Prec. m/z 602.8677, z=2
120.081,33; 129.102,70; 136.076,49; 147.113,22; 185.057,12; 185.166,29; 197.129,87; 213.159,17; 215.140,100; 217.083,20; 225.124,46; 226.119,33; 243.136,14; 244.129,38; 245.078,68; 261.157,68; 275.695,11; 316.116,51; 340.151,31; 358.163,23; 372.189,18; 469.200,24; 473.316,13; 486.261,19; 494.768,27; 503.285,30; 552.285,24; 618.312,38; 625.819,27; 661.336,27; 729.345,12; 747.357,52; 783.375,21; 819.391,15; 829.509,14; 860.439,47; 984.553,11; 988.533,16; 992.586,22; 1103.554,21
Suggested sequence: VIYGSLVLVNK - firm, 99%
Modifications: none; Chemical formula: C57H97N13O15; Theoretical neutral mass: 1203.7227 Da; Matched intensity: 26%; Bond coverage: 5 of 10; Residues whose order the peaks leave open: V1-I2, G4-V7, L8-V9
Interpreted peaks: y1-H2O+ (129.10) | Y immonium (136.08) | y1+ (147.11) | a2+ (185.17) | b2+ (213.16) | y2-NH3+ (244.13) | y2+ (261.16) | y4+ (473.32) | y8+ (829.51) | y9+ (992.59)

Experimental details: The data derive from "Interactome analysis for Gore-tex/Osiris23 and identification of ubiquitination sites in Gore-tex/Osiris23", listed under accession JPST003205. The sample material stems from Drosophila melanogaster. Experimental condition: strain: Schneider 2 (S2) cells; material: cultured cells; medium: Sf-900II serum-free medium. Digestion enzyme: trypsin.